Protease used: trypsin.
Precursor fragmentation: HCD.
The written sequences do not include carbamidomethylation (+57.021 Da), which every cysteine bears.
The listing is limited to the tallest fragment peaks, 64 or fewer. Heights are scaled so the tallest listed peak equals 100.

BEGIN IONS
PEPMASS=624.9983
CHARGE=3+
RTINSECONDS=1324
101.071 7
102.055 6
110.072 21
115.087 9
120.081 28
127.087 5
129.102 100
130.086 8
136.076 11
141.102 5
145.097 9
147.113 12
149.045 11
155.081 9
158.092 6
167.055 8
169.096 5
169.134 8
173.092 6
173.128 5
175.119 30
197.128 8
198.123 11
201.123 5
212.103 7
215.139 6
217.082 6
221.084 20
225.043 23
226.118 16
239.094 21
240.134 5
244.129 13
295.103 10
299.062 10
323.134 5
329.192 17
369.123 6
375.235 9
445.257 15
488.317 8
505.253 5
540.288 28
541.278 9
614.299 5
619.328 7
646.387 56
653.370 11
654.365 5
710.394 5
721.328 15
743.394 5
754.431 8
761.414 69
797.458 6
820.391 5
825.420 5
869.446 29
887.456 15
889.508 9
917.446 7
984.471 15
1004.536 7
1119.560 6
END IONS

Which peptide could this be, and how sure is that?
TARPNITDN(deam)KDGTITVR
Probability correct: 0.99
Other contenders: -

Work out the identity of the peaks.
y1 (175.119); y3 (375.235); y4 (488.317); y6 (646.387); y7 (761.414); y8 (889.508); y8 2+ (445.257); y9 (1004.536); y10 (1119.560); b2 (173.092); b3 (329.192); b5 (540.288); b6 (653.370); b8 (869.446); b9 (984.471); b11 2+ (614.299); y1-NH3 (158.092); b2-H2O (155.081); a2 (145.097); int. TV-CO (173.128); int. IT-H2O (197.128); int. TV (201.123); int. PN (212.103); int. IT (215.139); int. TD (217.082); int. N(deam)K (244.129)

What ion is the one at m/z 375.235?
The peak at m/z 375.235 is the ion y3, which here means the last 3 residues (TVR), charge 1+.

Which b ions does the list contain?
b2, b3, b5, b6, b8, b9 and b11.

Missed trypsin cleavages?
No cut occurred after K10, so the count is 1.